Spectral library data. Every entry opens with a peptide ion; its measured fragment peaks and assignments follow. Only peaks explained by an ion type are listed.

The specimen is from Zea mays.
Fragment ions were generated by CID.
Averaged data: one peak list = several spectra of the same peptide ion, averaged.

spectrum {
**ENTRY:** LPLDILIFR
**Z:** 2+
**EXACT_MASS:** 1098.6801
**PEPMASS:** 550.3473
Peak,peak_mz,height,ion
1,211.140,9,b2
2,305.152,3,y2-NH3
3,322.176,4,y2
4,324.222,5,b3
5,326.163,9,int(PLD)
6,435.268,9,y3
7,439.245,11,b4
8,440.242,6,b4 13C
9,493.796,62,y8 2+
10,548.346,29,y4
11,552.334,6,b5
12,637.419,3,a6
13,661.429,36,y5
14,665.411,6,b6
15,776.456,100,y6
16,889.539,81,y7
17,969.557,3,y8-NH3
18,986.590,24,y8
}
Probability correct: 99%

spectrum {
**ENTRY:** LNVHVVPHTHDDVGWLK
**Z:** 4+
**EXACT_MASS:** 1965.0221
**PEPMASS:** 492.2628
Peak,peak_mz,height,ion
1,244.103,34,int(GW)
2,260.191,38,y2
3,351.170,61,int(NVH)
4,368.112,33,int(HDD)
5,436.259,38,a4
6,446.267,33,y3
7,450.237,67,int(NVHV)
8,464.254,86,b4
9,469.160,32,int(THDD)
10,503.289,100,y4
11,535.758,34,y9 2+
12,563.321,80,b5
13,588.240,36,int(PHTHD)
14,602.356,64,y5
15,604.287,37,y10 2+
16,643.808,31,y11-H2O 2+
17,652.813,94,y11 2+
18,662.387,45,b6
19,682.827,41,b12 2+
20,703.268,84,int(PHTHDD)
21,717.380,59,y6
22,832.408,72,y7
23,969.467,63,y8
24,1070.514,47,y9
}
Probability correct: 99%

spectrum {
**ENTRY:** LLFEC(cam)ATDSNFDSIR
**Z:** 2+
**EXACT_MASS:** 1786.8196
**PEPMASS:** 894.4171
Peak,peak_mz,height,ion
1,374.237,31,b3
2,490.254,24,y4
3,503.279,47,b4
4,637.317,30,y5
5,643.270,30,y11 2+
6,663.307,36,b5
7,707.791,27,y12 2+
8,734.341,47,b6
9,751.363,38,y6
10,772.811,70,y13-NH3 2+
11,781.322,85,y13 2+
12,835.392,32,b7
13,838.388,68,y7
14,885.401,39,parent-H2O 2+
15,885.902,53,parent-NH3 2+
16,950.419,22,b8
17,953.419,66,y8
18,1054.466,100,y9
19,1125.506,50,y10
20,1285.532,46,y11
21,1414.576,31,y12
}
Probability correct: 99%

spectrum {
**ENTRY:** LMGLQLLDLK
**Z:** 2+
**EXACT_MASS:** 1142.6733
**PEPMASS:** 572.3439
Peak,peak_mz,height,ion
1,217.133,11,a2
2,260.192,8,y2
3,299.167,9,int(GLQ)
4,300.174,3,int(GLQ) 13C
5,302.150,10,b3
6,357.205,3,y3-H2O
7,375.219,9,y3
8,387.237,4,a4
9,412.249,6,int(GLQL)
10,415.232,3,b4
11,430.208,5,int(MGLQ)
12,470.256,7,int(QLLD)
13,488.299,15,y4
14,515.797,4,y9 2+
15,543.292,3,b5
16,601.384,24,y5
17,656.370,5,b6
18,711.431,5,y6-H2O
19,712.417,13,y6-NH3
20,729.440,38,y6
21,842.526,13,y7
22,882.523,3,y8-NH3
23,884.486,3,b8
24,899.547,100,y8
25,1030.584,24,y9
}
Probability correct: 99%